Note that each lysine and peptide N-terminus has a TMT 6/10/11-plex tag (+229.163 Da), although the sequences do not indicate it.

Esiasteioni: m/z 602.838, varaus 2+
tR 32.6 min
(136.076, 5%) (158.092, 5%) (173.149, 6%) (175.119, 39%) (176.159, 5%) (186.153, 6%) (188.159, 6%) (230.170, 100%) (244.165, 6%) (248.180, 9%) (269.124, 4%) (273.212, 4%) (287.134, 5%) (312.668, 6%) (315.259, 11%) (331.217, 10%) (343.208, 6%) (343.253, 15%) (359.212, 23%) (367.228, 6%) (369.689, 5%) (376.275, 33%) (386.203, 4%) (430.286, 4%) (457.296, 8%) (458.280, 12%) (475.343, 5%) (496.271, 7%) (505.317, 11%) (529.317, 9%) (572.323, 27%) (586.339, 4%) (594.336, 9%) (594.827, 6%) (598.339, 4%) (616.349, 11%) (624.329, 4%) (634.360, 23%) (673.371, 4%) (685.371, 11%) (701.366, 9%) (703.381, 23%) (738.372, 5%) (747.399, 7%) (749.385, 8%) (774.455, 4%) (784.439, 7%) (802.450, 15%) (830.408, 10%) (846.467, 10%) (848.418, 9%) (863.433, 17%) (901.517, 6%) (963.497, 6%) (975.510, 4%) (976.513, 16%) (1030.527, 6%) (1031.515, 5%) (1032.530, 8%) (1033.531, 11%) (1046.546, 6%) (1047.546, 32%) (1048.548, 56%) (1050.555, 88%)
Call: EVASSVVER, confident
Backbone bonds with an ion: 8 of 8
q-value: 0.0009
Neutral mass: 1203.661 Da
Order taken from the database: none
Peak assignments:
m/z 175.119: y1
m/z 747.399: y7
m/z 846.467: y8
m/z 359.212: b1
m/z 458.280: b2
m/z 529.317: b3
m/z 616.349: b4
m/z 703.381: b5
m/z 802.450: b6
m/z 901.517: b7
m/z 158.092: y1-NH3
m/z 287.134: y2-NH3
m/z 386.203: y3-NH3
m/z 598.339: b4-H2O
m/z 685.371: b5-H2O
m/z 784.439: b6-H2O
m/z 331.217: a1
m/z 430.286: a2
m/z 774.455: a6
m/z 230.170: cleaved tag

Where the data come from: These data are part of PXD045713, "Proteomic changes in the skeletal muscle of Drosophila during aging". Sample species: Drosophila melanogaster. Experimental condition: run type: fraction series; strain: w1118; material: thorax (skeletal muscle), male; mixed conditions: age 1 week and 8 weeks; fraction: 2. The proteins underwent trypsin digestion. Run on Orbitrap Fusion, fragmented with HCD.